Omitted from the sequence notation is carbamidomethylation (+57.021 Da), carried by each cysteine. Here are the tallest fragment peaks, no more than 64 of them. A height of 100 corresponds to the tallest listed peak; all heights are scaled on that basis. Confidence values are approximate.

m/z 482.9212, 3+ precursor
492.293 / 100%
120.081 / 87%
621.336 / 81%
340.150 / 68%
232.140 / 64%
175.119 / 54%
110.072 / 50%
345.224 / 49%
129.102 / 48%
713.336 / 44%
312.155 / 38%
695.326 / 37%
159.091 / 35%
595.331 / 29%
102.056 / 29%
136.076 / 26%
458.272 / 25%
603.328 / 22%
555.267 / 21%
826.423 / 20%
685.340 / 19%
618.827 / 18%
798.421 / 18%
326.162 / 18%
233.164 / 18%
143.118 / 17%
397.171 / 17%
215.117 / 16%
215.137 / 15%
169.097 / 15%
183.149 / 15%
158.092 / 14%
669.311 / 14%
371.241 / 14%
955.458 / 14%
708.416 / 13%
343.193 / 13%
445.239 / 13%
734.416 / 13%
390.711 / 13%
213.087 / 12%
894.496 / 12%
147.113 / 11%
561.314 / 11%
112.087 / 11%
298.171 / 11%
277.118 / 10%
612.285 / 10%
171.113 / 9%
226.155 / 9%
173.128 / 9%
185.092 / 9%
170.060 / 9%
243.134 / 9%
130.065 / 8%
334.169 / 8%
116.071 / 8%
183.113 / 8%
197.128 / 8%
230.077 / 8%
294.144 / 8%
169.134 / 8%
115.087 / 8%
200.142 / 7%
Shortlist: {"WRPDGTLEFIGR": "99%"}
PTMs: none
Calculated monoisotopic mass: 1445.7415 Da
Precursor mass error: +0.2 ppm
Share of listed intensity explained: 59%
Cleavages seen: 8 of 11
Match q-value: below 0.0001
Species: Myxococcus xanthus
Residues whose order the peaks leave open: W1-D4
Fragment ions:
mz,ion
175.12,y1+
232.14,y2+
345.22,y3+
492.29,y4+
621.34,y5+
734.42,y6+
555.27,b4+
612.29,b5+
713.34,b6+
826.42,b7+
955.46,b8+
158.09,y1-NH3+
215.12,y2-NH3+
603.33,y5-H2O+
326.16,b2-NH3+
695.33,b6-H2O+
685.34,a6+
798.42,a7+
143.12,int(IG-CO)
171.11,int(IG)
185.09,int(PD-CO)
197.13,int(TL-H2O)
213.09,int(PD)
215.14,int(TL)
243.13,int(LE)
277.12,int(EF)
102.06,immonium E
112.09,immonium R-NH3
120.08,immonium F
159.09,immonium W
Likely also present: LPDGGLWLHSPVR/3 at m/z 482.94, with y3+ 371.24, y4+ 458.27, y5+ 595.33, y6+ 708.42, y7+ 894.50

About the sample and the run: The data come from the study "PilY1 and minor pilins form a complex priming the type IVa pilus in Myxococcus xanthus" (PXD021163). The analysed material came from Myxococcus xanthus DK 1622. Conditions of this sample: strain: DK1622 derivative. Protease used: trypsin. Acquisition instrument: Q Exactive.